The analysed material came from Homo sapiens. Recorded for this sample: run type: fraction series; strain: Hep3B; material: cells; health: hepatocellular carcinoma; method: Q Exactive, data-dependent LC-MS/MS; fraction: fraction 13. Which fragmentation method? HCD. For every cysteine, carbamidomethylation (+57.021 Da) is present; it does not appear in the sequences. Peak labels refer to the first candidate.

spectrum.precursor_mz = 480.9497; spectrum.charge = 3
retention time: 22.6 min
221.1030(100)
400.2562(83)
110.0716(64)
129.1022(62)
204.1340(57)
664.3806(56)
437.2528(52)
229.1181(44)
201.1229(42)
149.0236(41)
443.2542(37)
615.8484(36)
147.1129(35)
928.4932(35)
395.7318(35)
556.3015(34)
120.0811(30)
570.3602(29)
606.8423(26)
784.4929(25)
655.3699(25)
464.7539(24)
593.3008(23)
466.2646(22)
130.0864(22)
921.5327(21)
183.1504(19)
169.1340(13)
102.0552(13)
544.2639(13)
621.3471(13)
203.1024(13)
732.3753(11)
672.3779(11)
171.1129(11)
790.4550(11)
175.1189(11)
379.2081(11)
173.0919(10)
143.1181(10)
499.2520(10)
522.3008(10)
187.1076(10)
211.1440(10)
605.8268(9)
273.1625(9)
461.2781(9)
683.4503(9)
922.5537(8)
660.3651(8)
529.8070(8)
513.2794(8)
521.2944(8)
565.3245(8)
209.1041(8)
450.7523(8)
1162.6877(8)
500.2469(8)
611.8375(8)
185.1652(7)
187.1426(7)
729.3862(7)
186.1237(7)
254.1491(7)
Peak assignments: y1 147.1129, y2 204.1340, y4 400.2562, y6 570.3602, y7 683.4503, y8 784.4929, y9(2+) 461.2781, y10(2+) 529.8070, y11(2+) 565.3245, y12(2+) 615.8484, y13(2+) 664.3806, y13(3+) 443.2542, b2 211.1440, b9 928.4932, b9(2+) 464.7539, b10(2+) 521.2944, y1-H2O 129.1022, y1-NH3 130.0864, y2-H2O 186.1237, y2-NH3 187.1076, y12-H2O(2+) 606.8423, y13-H2O(2+) 655.3699, a2 183.1504, int LG-CO 143.1181, int LG 171.1129, int TA 173.0919, int AH 209.1041, int PVG 254.1491, int PTAHH 544.2639, immonium H 110.0716
Best hit: LPTAHHTLGLPVGK
Est. probability: 0.99
Chemical formula: C66H109N19O17
Calculated monoisotopic mass: 1439.8249 Da
Error: +1.7 ppm
Cleavages seen: 12 of 13
Precursor neutral mass: 1439.827 Da